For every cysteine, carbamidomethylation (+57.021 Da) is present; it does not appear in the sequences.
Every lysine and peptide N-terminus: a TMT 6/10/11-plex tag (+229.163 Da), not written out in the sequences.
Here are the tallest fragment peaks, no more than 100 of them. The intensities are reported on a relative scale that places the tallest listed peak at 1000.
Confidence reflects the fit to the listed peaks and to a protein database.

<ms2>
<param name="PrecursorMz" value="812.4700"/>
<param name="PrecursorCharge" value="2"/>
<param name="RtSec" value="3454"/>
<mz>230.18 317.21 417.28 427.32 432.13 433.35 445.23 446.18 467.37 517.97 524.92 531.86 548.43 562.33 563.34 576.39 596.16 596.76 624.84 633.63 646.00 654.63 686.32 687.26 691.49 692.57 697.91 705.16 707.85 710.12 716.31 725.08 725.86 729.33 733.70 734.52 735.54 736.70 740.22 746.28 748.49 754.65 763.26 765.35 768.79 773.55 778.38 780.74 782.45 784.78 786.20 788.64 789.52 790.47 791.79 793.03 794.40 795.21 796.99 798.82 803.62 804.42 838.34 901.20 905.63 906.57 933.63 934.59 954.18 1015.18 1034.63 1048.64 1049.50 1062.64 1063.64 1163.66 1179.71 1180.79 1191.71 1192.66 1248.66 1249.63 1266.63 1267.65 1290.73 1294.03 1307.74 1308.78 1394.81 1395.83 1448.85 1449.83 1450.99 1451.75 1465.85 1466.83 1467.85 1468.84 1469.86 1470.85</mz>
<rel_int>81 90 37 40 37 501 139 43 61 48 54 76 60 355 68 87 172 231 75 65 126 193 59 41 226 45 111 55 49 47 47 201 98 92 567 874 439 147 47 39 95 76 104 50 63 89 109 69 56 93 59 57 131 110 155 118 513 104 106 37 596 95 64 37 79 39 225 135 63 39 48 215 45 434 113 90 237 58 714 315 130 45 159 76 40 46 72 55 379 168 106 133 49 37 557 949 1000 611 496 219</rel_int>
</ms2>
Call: SQMKEEGK
ID confidence: almost certain
Modifications: only the fixed ones | Elemental formula: C61[13C]12H125N14[15N]3O21S | Monoisotopic mass: 1622.9270 Da | Precursor mass error: -1.0 ppm | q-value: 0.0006 | Protein match: Zinc finger CCCH-type antiviral protein 1 (ZC3HAV1, Q7Z2W4) | Position in protein: 776-783 | Organism: Homo sapiens
Peak annotations:
m/z 317.21: b1
m/z 417.28: a2
m/z 427.32: b2-H2O
m/z 433.35: y2
m/z 445.23: b2
m/z 446.18: b2+i
m/z 524.92: y5²⁺
m/z 548.43: a3
m/z 562.33: y3
m/z 563.34: y3+i
m/z 576.39: b3
m/z 654.63: y7²⁺
m/z 691.49: y4
m/z 692.57: y4+i
m/z 803.62: prec-H2O²⁺
m/z 905.63: a4
m/z 933.63: b4
m/z 934.59: b4+i
m/z 1034.63: a5
m/z 1048.64: y5
m/z 1049.50: y5+i
m/z 1062.64: b5
m/z 1063.64: b5+i
m/z 1163.66: a6
m/z 1179.71: y6
m/z 1180.79: y6+i
m/z 1191.71: b6
m/z 1192.66: b6+i
m/z 1248.66: b7
m/z 1249.63: b7+i
m/z 1290.73: y7-NH3
m/z 1307.74: y7
m/z 1308.78: y7+i

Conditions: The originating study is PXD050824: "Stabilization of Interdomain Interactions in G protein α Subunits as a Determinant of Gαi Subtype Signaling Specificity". Species of origin: Homo sapiens. enzyme=trypsin. Recorded with CID fragmentation (instrument: Orbitrap Fusion). Expect fragment mass errors of up to 0.5 m/z.